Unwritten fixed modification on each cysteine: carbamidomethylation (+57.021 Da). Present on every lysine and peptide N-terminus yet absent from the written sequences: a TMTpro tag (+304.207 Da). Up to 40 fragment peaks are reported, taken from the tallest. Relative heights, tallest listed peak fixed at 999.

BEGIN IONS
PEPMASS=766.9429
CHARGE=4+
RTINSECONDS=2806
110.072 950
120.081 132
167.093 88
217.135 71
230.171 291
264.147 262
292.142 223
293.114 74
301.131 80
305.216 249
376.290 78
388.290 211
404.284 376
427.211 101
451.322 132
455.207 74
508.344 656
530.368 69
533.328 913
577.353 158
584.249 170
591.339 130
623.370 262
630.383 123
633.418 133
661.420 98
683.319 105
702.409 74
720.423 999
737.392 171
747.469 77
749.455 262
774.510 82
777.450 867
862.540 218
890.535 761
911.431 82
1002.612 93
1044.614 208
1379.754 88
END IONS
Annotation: imm H 110.072 | b2 533.328 | b4 777.450 | b5 890.535 | y2 508.344 | b1 404.284 | a4 749.455 | tag ion 305.216 | int. PGH 292.142 | a5 862.540 | b7 1044.614 | b10++ 737.392 | int. PGHYE 584.249 | imm F 120.081 | y1 451.322 | b8++ 591.339 | b3 630.383 | int. PGHYEV 683.319 | int. DLK 661.420 | int. LDLK 774.510 | int. HY 301.131 | a1 376.290 | int. PGHY 455.207 | int. YE 293.114 | y4-NH3 702.409 | int. KP 530.368
First choice: VEPFLPGHYEVLDLKPNGK, 0.90
PTMs: only the fixed ones
Formula: C125[13C]21H229N27[15N]6O37
Theoretical neutral mass: 3063.7579 Da
Precursor mass error: -5.0 ppm
Cleavages seen: 10 of 18
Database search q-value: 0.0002
From protein: Asparagine synthetase [glutamine-hydrolyzing] (Asns, Q61024)
Protein's organism: Mus musculus
Observed mass: 3063.742 Da
Stretches of unproven order: P6-G7, Y9-E10, V11-N17

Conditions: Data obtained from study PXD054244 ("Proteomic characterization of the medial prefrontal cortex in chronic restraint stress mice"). Source organism: Mus musculus. Sample details: material: medial prefrontal cortex. Protein cleavage by trypsin. MS used: Orbitrap Fusion Lumos.